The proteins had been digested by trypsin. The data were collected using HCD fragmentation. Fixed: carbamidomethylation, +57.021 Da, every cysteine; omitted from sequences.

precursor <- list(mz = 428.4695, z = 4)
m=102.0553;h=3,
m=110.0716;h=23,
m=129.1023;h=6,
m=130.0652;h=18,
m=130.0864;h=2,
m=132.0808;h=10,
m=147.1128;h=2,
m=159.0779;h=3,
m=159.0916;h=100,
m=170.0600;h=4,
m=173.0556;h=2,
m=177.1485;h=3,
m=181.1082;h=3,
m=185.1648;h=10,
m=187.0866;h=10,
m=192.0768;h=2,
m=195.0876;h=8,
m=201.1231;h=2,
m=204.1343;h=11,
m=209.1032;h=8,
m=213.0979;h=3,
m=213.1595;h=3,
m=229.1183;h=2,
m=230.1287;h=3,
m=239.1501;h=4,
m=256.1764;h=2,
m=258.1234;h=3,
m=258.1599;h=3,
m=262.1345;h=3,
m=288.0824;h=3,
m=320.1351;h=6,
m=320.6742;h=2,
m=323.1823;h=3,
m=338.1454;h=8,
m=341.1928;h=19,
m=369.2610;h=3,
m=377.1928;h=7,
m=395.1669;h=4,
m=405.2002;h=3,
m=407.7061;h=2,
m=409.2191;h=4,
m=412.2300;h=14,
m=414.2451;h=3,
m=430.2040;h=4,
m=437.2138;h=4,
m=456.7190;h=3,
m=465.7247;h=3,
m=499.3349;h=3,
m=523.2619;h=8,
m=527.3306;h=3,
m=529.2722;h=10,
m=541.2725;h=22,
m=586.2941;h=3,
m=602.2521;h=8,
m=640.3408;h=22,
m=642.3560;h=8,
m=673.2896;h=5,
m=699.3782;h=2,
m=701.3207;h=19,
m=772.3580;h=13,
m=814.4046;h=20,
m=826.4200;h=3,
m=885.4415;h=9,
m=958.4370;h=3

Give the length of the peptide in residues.
It contains 16 residues.

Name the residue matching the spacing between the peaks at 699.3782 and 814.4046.
Gap of 115.0264 observed, consistent with residue mass 115.0269 for aspartate (D).

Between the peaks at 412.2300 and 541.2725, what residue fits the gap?
It works out to 129.0425, which fits glutamate (E) (residue mass 129.0426).

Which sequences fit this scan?
IVRASN(deam)GDAWVEAHGK
Chance of being right: 98%

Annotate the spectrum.
imm E	102.06
imm H	110.07
y1-H2O	129.10
y1-NH3	130.09
y1	147.11
int AS	159.08
imm W	159.09
int N(deam)G	173.06
int AH-CO	181.11
a2	185.16
int HG	195.09
int VE-CO	201.12
y2	204.13
int AH	209.10
b2	213.16
int VE	229.12
int AW-CO	230.13
int VR	256.18
int AW	258.12
y5-H2O²⁺	262.13
int N(deam)GD	288.08
int EAH-H2O	320.14
y6²⁺	320.67
y3-H2O	323.18
int EAH	338.15
y3	341.19
b3	369.26
int EAHG	395.17
y7-NH3²⁺	405.20
b8²⁺	407.71
y4	412.23
int VRAS	414.25
int RASN(deam)	430.20
int VEAH	437.21
a5	499.33
y5-H2O	523.26
b5	527.33
y5	541.27
y6	640.34
b6	642.36
b7	699.38
b8	814.40
y7	826.42
b9	885.44